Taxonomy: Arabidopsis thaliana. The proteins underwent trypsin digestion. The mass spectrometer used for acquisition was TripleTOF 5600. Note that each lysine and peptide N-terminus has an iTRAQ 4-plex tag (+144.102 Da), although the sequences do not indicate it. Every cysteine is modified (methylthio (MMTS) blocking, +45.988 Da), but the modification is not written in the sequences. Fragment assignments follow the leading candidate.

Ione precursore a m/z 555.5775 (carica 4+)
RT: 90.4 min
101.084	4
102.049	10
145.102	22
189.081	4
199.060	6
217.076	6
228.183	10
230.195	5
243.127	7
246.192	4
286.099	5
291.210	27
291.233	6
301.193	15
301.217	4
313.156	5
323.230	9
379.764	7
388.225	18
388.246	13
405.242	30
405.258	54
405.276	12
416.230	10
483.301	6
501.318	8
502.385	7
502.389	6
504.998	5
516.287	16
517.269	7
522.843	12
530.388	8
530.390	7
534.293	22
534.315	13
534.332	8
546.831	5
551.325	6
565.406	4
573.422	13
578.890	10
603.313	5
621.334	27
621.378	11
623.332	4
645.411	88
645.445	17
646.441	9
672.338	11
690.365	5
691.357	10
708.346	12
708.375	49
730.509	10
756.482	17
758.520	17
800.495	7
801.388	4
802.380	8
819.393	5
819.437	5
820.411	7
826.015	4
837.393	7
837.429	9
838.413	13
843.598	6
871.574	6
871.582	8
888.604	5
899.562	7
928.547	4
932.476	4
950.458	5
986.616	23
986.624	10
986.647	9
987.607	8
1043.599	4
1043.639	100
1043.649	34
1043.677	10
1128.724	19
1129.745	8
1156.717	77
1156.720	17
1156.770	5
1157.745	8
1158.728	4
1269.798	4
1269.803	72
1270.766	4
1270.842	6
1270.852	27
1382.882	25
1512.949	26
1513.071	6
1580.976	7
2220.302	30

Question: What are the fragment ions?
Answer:
291.210,y1 +K
405.258,y2 +N
534.293,y3 +E
621.334,y4 +S
708.375,y5 +S
837.393,y6 +E
530.390,b2 +LK
645.411,b3 +D
871.582,b5 +LL
986.616,b6 +D
1043.639,b7 +G
1156.717,b8 +L
1269.803,b9 +L
1382.882,b10 +L
756.482,b11++ +E
388.225,y2-NH3
516.287,y3-H2O
517.269,y3-NH3
603.313,y4-H2O
690.365,y5-H2O
819.393,y6-H2O
932.476,y7-H2O
1580.976,b12-H2O
230.195,a1
502.389,a2
1128.724,a8
551.325,prec-NH3++++
501.318,int KDL

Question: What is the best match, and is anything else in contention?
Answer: LKDLLDGLLLESSENK, probability 99%